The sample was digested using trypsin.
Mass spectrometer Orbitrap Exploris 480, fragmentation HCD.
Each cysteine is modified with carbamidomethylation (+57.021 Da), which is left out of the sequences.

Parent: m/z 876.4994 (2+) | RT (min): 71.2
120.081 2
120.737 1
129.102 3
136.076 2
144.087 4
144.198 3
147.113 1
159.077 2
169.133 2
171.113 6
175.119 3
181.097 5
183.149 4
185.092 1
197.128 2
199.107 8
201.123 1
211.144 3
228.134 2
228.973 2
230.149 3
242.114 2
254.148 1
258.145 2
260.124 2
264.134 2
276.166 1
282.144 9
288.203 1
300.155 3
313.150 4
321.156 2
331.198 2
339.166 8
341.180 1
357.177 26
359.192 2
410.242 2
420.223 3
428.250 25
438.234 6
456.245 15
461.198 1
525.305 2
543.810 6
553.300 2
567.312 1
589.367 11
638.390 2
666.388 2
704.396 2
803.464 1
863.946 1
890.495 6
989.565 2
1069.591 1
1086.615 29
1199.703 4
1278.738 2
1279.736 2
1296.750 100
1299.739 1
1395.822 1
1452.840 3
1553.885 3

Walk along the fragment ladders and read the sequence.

The 2+ precursor ion, m/z 876.4994, has neutral mass 1750.984 Da.

y ions read from the C-terminal end; the starting point is water plus a proton (19.018):
y1 175.119: +156.101 = R
y2 276.166: +101.047 = T
y ion 589.367: +313.201 = a gap, left open
y ion 704.396: +115.029 = D
y ion 803.464: +99.068 = V
y ion 890.495: +87.031 = S
y ion 989.565: +99.070 = V
y ion 1086.615: +97.050 = P
y ion 1199.703: +113.088 = L/I
y ion 1296.750: +97.047 = P
y ion 1395.822: +99.072 = V
y ion 1452.840: +57.018 = G
y ion 1553.885: +101.045 = T
Last y ion to MH+: 198.11 = possibly P + T (order not shown)

b series, reading in from the N-terminus, initial value a proton (1.007):
b2 199.107: +198.100 = possibly P + T (order not shown)
b3 300.155: +101.048 = T
b4 357.177: +57.022 = G
b5 456.245: +99.068 = V
b6 553.300: +97.055 = P
b7 666.388: +113.088 = L/I

So far the sequence reads (198.100 Da)TGVPLPVSVD(313.201 Da)TR, with masses in place of the unread parts. Any L could be I.

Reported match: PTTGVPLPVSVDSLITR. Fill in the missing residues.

The gap of 198.100 is PT, calculated 198.100.
The gap of 313.201 is SLI, calculated 313.200.
Total: 1750.983 Da calculated, 1750.984 Da from the precursor.

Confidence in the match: 0.99
Fragment matches: y12 (1296.75), y10 (1086.62), b4 (357.18), a5 (428.25), b5 (456.25), y5 (589.37), b3-H2O (282.14), b2 (199.11), b4-H2O (339.17), y8 (890.50), b5-H2O (438.23), a2 (171.11), y10++ (543.81), b2-H2O (181.10), int PL-CO (183.15), y11 (1199.70), b3 (300.16), y14 (1452.84), y1 (175.12), int PL (211.14), y15 (1553.89), int VP-CO (169.13), int VP (197.13), y12-NH3 (1279.74), a7 (638.39), int TG (159.08), y6 (704.40), b6 (553.30), int TTGV (359.19), int TGV (258.15), y9 (989.57), y12-H2O (1278.74), int TTG-H2O (242.11), b7 (666.39), int TTG (260.12), a6 (525.31), y13 (1395.82), int SL (201.12), y2 (276.17), int GVP (254.15), y10-NH3 (1069.59), y7 (803.46)